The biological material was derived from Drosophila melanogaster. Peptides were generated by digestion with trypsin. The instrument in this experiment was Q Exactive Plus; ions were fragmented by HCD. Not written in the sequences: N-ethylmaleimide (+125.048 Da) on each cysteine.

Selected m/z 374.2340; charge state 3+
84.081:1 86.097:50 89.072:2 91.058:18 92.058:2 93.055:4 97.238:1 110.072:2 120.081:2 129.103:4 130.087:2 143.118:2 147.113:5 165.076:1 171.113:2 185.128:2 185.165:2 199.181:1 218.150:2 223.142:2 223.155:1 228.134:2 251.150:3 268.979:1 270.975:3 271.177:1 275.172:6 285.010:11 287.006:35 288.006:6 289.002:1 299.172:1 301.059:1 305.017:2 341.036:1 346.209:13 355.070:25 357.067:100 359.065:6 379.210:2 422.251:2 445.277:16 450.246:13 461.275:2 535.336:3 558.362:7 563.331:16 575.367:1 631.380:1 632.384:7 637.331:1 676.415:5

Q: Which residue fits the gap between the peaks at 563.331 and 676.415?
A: With a residue mass of 113.084, leucine or isoleucine (L/I) matches the gap of 113.084.

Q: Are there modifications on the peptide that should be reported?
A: Negative.

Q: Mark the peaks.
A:
147.113: y1 +K
218.150: y2 +A
275.172: y3 +G
346.209: y4 +A
445.277: y5 +V
223.142: y5^2
558.362: y6 +I
251.150: b2 +HL
379.210: b4 +GA
450.246: b5 +A
563.331: b6 +L
676.415: b7 +I
129.103: y1-H2O
130.087: y1-NH3
223.155: a2
422.251: a5
535.336: a6
228.134: internal VAG
299.172: internal VAGA
84.081: K-NH3 immonium
86.097: L/I immonium
110.072: H immonium

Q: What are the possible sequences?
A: {"HLGAALIVAGAK": "confident"}

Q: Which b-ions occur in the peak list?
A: b2, b4, b5, b6 and b7.

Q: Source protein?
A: Ran GTPase-activating protein (RanGAP, Q9VIW3), residues 98 to 109; the same sequence is also encoded elsewhere (other genes: 1).

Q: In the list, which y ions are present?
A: y1, y2, y3, y4, y5 and y6.